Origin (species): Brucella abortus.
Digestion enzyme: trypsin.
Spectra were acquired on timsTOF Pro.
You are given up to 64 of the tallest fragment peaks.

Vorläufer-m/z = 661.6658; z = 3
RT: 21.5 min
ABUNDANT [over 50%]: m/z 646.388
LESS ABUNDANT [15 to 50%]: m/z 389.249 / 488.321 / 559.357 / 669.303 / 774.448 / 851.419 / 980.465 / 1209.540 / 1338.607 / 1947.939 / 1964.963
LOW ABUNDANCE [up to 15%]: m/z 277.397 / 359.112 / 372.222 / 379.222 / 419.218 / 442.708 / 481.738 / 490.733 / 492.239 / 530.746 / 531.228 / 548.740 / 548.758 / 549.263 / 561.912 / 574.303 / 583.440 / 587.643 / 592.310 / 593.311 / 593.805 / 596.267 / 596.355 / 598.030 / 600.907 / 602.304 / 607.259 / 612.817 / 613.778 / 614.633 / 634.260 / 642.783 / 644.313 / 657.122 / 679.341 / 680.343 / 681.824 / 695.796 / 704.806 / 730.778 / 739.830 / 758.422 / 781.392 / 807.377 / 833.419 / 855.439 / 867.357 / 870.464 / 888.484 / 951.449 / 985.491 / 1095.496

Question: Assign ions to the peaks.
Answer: 389.249 [y3 +TIR]; 488.321 [y4 +V]; 559.357 [y5 +A]; 646.388 [y6 +S]; 774.448 [y7 +Q]; 888.484 [y8 +N]; 602.304 [y11²⁺ +AED]; 592.310 [b5]; 679.341 [b6 +S]; 851.419 [b8 +TA]; 980.465 [b9 +E]; 490.733 [b9²⁺]; 1095.496 [b10 +D]; 1209.540 [b11 +N]; 669.303 [b12²⁺ +Q]; 372.222 [y3-NH3]; 644.313 [y12-NH3²⁺]; 574.303 [b5-H2O]; 833.419 [b8-H2O]; 596.267 [b11-H2O²⁺]; 739.830 [b14-NH3²⁺]

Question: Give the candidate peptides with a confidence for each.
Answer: {"KSQTFSTAEDNQSAVTIR": "firm, 99%"}

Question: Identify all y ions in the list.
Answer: y3, y4, y5, y6, y7, y8 and y11.